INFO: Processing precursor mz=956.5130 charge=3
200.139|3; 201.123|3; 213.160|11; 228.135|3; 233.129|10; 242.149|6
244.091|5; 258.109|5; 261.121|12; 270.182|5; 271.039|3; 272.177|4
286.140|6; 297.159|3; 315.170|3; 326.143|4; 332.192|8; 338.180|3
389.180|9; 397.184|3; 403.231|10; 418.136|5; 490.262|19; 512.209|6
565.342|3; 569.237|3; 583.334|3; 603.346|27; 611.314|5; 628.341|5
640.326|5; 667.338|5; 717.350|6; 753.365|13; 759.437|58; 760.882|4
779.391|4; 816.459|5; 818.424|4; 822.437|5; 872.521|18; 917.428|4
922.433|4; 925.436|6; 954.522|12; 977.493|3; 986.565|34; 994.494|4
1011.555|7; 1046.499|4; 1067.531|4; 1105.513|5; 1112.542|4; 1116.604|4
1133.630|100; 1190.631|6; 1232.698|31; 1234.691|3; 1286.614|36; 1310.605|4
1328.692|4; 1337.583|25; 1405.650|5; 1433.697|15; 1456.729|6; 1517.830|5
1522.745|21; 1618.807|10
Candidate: LVGEALQKDPNNAD(cam)LVFNLGVLSANAK
P(correct): 0.85
Modifications: carbamidomethylation on D14
Molecular formula: C126H207N35O41
Theoretical neutral mass: 2866.5189 Da
Explained intensity: 65%
Bonds covered: 14 of 26
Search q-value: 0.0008
Species: Flavobacterium johnsoniae
Precursor neutral mass: 2866.517 Da
Order not shown by the fragments: L1-V2, E4-D9, P10-A13, G20-V21, N25-K27
Peak assignments:
200.139  y2-H2O
201.123  y2-NH3
213.160  b2
228.135  int(NL)
242.149  int(LQ)
244.091  int(AD(cam))
258.109  int(GEA)
270.182  b3
286.140  int(D(cam)L)
315.170  y3-NH3
326.143  int(PNN)
332.192  y3
397.184  int(PNNA)
403.231  y4
490.262  y5
565.342  b6-H2O
603.346  y6
667.338  b13-NH3^2+
753.365  b14-NH3^2+
759.437  y8
818.424  b15^2+
872.521  y9
954.522  b9
986.565  y10
1116.604  y11-NH3
1133.630  y11
1190.631  y22-H2O^2+
1232.698  y12
1517.830  y14
1522.745  b14
1618.807  b15-NH3

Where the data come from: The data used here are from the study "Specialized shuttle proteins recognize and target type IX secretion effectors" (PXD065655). The sample was taken from Flavobacterium johnsoniae. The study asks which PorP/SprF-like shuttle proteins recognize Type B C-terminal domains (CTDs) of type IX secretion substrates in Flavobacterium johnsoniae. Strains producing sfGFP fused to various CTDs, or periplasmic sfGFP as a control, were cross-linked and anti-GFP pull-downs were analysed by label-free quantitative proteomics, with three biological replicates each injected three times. The sample: strain: CJ1827 (streptomycin-resistant derivative of ATCC 17061); material: cell lysate; medium: Casitone Yeast Extract (CYE); extract: anti-GFP co-immunoprecipitation after DSSO cross-linking. The protease used was trypsin. The spectra were recorded on Q Exactive Plus. These are deconvoluted peaks, so an ion of higher charge, the precursor included, can appear at its 1+ m/z.